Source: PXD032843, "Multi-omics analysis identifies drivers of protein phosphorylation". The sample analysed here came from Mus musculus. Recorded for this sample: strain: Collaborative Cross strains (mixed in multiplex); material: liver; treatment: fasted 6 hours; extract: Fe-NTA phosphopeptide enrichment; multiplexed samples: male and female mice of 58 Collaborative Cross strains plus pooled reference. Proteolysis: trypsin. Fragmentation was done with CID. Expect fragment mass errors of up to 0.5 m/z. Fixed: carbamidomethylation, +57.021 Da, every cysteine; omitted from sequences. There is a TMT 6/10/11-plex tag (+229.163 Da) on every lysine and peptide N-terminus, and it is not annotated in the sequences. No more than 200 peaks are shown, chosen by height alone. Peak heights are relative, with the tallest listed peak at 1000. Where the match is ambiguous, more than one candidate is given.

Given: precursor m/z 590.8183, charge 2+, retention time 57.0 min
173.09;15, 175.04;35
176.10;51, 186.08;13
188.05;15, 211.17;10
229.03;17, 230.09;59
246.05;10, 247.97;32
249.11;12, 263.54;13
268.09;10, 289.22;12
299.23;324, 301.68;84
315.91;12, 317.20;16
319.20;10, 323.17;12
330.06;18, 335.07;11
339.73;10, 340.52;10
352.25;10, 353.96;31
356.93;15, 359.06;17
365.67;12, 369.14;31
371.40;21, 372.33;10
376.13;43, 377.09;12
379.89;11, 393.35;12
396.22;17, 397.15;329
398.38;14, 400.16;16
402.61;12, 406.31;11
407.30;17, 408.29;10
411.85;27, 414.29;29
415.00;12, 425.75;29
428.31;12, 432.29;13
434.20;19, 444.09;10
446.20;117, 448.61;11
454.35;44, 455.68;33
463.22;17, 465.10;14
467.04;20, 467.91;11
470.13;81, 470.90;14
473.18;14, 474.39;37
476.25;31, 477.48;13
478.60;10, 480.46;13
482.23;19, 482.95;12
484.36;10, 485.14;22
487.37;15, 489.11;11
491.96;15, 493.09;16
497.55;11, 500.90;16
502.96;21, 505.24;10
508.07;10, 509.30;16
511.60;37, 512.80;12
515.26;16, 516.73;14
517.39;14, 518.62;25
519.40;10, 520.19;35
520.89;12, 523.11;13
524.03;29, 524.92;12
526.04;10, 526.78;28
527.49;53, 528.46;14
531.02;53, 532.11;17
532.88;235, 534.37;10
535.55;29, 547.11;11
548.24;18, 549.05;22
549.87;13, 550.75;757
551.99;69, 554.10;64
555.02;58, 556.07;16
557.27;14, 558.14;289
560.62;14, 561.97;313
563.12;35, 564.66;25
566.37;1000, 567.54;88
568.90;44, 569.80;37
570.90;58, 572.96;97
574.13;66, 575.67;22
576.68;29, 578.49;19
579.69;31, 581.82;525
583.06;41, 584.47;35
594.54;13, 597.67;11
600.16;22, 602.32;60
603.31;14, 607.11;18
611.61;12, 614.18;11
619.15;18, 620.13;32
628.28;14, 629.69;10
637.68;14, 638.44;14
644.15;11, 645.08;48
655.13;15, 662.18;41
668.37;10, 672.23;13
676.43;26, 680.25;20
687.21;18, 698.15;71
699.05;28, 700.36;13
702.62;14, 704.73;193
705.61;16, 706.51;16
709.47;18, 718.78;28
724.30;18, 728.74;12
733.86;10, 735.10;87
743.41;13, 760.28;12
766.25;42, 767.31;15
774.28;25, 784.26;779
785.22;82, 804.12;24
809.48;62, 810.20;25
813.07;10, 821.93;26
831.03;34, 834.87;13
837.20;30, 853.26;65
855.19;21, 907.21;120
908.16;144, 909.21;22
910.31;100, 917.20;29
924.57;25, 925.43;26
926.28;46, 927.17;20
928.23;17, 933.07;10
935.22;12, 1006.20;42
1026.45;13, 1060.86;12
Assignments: 175.04 -> y1 | 446.20 -> y4 | 784.26 -> y7 | 397.15 -> b1 | 735.10 -> b4 | 766.25 -> y7-H2O | 837.20 -> b6-H3PO4 | 908.16 -> b7-H3PO4 | 369.14 -> a1 | 581.82 -> precursor-H2O++ | 767.31 -> y7-H2O iso1 | 785.22 -> y7 iso1 | 909.21 -> b7-H3PO4 iso1
First choice: S(ph)PLQSLAR (confident, 99%)
Formula: C45[13C]4H87N13[15N]O17P; Calculated monoisotopic mass: 1179.6216 Da; Error: +0.4 ppm; Explained intensity: 23%; Bonds covered: 3 of 7; From protein: Tensin-1 (Tns1, E9Q0S6); Location: 836-843; Neutral mass: 1179.622 Da; Residues whose order the peaks leave open: P2-Q4, S5-A7